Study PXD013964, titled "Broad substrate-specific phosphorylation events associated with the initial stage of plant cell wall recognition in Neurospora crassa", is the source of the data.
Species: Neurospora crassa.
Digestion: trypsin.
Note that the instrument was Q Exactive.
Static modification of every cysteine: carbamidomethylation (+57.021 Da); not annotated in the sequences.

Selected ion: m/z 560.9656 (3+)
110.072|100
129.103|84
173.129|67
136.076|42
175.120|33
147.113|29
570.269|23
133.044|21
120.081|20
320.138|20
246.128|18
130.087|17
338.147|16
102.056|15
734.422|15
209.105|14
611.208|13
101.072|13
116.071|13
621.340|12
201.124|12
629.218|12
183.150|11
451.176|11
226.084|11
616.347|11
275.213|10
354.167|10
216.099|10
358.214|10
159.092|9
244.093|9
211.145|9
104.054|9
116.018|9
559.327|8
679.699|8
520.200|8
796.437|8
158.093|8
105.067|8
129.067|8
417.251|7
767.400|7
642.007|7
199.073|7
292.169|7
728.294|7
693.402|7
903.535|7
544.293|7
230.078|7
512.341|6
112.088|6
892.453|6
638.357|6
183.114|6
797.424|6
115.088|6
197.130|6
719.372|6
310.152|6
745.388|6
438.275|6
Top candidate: HATPYHAPLYLAQAK, 99%
Molecular formula: C79H117N21O20 | Share of listed intensity explained: 40% | Bond coverage: 8 of 14 | Protein: 4-amino-5-hydroxymethyl-2-methylpyrimidine phosphate synthase (nmt-1, A7UXC1) | Protein positions: 13-27 | Peptide ends: one end was not made by the enzyme | Order not fixed by the main ion series: H1-A2, P4-Y5, P8-L9, Y10-L11, A12-A14
Peak assignments: 101.072 immonium Q, 110.072 immonium H, 129.103 y1-H2O, 130.087 y1-NH3, 136.076 immonium Y, 147.113 y1, 201.124 y2-NH3, 209.105 b2, 310.152 b3, 354.167 b6(2+), 417.251 y4, 570.269 b5, 693.402 y6, 903.535 y8